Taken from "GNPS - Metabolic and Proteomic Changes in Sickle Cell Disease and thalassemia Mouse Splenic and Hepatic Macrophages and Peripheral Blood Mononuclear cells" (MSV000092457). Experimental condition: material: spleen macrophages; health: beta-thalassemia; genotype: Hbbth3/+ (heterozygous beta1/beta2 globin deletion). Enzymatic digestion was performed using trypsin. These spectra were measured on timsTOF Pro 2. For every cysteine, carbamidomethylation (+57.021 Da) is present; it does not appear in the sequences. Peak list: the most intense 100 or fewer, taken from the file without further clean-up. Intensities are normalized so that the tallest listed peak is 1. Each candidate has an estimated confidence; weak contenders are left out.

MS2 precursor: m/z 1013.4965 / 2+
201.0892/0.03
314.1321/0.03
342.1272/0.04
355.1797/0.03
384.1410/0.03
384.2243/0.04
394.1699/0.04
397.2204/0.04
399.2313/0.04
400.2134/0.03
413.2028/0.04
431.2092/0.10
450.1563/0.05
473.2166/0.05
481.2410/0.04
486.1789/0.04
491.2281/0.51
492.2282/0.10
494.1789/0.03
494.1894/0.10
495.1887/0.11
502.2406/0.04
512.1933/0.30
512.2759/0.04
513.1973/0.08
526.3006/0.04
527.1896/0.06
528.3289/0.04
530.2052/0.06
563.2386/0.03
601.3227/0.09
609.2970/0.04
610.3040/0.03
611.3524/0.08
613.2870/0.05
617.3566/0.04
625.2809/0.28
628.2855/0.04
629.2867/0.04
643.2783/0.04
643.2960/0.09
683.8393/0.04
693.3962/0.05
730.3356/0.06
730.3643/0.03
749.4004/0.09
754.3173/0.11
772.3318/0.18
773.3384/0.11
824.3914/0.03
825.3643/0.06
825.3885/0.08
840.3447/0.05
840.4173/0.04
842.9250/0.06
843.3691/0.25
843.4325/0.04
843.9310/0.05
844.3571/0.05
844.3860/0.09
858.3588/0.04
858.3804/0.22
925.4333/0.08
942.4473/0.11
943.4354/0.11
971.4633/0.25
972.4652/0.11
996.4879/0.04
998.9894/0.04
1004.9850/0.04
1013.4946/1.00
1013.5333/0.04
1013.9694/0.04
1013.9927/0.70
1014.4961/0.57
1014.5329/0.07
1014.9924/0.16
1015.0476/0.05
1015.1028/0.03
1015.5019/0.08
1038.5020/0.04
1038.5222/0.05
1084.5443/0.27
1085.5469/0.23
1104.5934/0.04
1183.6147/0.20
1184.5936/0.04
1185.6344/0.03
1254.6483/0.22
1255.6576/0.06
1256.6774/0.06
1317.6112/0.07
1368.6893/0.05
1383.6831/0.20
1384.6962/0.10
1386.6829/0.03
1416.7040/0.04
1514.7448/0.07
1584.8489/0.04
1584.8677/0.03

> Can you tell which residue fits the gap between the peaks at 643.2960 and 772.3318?
Peak-to-peak difference 129.0358; matches glutamate (E), residue mass 129.0426.

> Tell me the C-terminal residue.
K = lysine.

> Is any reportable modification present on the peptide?
Yes. Modification list: cyclisation to pyroglutamate on the N-terminus.

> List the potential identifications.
{"(pyro)-QTETSLEAVLLETHPCSK": "99%"}

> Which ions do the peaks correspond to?
parent²⁺ = 1013.4946, parent²⁺ M+1 = 1013.9927, parent²⁺ M+2 = 1014.4961, y4 = 491.2281, b5-H2O = 512.1933, b6-H2O = 625.2809, y9 = 1084.5443, b8 = 843.3691, y8 = 971.4633, y9 M+1 = 1085.5469, y11 = 1254.6483, y7 = 858.3804, y12 = 1383.6831, y10 = 1183.6147, b7 = 772.3318, parent²⁺ M+3 = 1014.9924, b7 M+1 = 773.3384, y8 M+1 = 972.4652, b7-H2O = 754.3173, b9 = 942.4473, y4 M+1 = 492.2282, y12 M+1 = 1384.6962, internal ETSL = 431.2092, b6 = 643.2960, b9-NH3 = 925.4333, b5-H2O M+1 = 513.1973, b8-H2O = 825.3643, y11 M+1 = 1255.6576, b5 = 530.2052, y15²⁺ = 842.9250, y4-H2O = 473.2166, y15²⁺ M+2 = 843.9310, y3 = 394.1699, parent-NH3²⁺ = 1004.9850, b10-NH3 = 1038.5020, y5 = 628.2855, internal LETH = 481.2410, y12-NH3²⁺ = 683.8393, y15²⁺ M+1 = 843.4325, b3 = 342.1272, a3 = 314.1321
Likely interfering peptide: GAQAAIVVYDITNTDTFAR, charge 2, m/z 1013.51; its peaks: y5 = 609.2970, b7 = 611.3524, y7 = 824.3914, y9 = 1038.5222, y13 = 1514.7448